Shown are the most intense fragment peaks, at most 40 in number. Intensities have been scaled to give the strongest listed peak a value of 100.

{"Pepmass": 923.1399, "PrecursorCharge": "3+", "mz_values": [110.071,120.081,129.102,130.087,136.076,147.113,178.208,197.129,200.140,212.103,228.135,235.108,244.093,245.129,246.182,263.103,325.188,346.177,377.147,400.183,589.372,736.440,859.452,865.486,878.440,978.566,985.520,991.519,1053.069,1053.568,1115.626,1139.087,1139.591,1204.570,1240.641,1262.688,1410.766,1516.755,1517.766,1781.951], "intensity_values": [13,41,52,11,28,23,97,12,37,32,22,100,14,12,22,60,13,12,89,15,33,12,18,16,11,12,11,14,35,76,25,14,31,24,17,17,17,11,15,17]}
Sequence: DFNIGDPNINEKFFHLEFPFVVK selected as M+1
Chance of being right: 85%
Monoisotopic mass: 2765.3853 Da; Share of listed intensity explained: 73%; Bond coverage: 12 of 22; Precursor neutral mass: 2766.398 Da (M+1 peak)
Interpreted peaks: 147.113 (y1) | 246.182 (y2) | 589.372 (y5) | 736.440 (y6) | 865.486 (y7) | 978.566 (y8) | 1115.626 (y9) | 1262.688 (y10) | 1053.069 (y17++) | 1139.087 (y19++) | 263.103 (b2) | 377.147 (b3) | 129.102 (y1-H2O) | 130.087 (y1-NH3) | 235.108 (a2) | 200.140 (int. NI-CO) | 212.103 (int. PN) | 228.135 (int. NI) | 244.093 (int. NE) | 245.129 (int. FP) | 325.188 (int. PNI) | 400.183 (int. NIGD) | 110.071 (immonium H) | 120.081 (immonium F) | 1053.568 (y17++ 13C) | 1139.591 (y19++ 13C)

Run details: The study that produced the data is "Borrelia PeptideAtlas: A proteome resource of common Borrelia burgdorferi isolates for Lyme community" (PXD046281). Biological source: Borreliella burgdorferi. Sample details: run type: fraction series; strain: B31-5A4; extract: total proteome, high pH reversed-phase fractionation; fraction: fraction 12.